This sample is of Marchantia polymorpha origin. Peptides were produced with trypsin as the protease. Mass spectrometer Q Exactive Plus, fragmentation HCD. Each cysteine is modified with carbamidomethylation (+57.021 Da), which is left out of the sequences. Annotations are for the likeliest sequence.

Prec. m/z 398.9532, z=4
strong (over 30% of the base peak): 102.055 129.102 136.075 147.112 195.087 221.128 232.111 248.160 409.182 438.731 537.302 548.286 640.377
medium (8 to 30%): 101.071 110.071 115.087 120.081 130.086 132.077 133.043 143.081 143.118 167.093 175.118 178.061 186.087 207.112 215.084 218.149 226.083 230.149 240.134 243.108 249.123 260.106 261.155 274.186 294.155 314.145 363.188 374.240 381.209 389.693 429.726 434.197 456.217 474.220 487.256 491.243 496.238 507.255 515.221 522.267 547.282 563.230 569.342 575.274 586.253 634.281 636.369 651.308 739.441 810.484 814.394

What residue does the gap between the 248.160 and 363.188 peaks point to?
Here the gap is 115.028, a match for aspartate (D) with its residue mass of 115.027.

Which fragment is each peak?
101.071: immonium Q, 102.055: immonium E, 110.071: immonium H, 129.102: y1-H2O, 130.086: y1-NH3, 147.112: y1, 167.093: a2, 195.087: b2, 230.149: y2-H2O, 248.160: y2, 294.155: b3, 363.188: y3, 409.182: b4, 429.726: b8-H2O++, 438.731: b8++, 474.220: y4-NH3, 487.256: b9++, 491.243: y4, 522.267: b5, 651.308: b6, 814.394: y7

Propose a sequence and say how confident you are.
GHVDLEKPPEQDTK, almost certain

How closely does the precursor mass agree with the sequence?
Error -0.3 ppm vs. calculated m/z 398.9533.

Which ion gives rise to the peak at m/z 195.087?
Peak at m/z 195.087, assigned b2: the first 2 residues (GH), charge 1+.

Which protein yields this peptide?
SAP domain-containing protein (AXG93_4363s1020, A0A176W2N2), residues 254 to 267.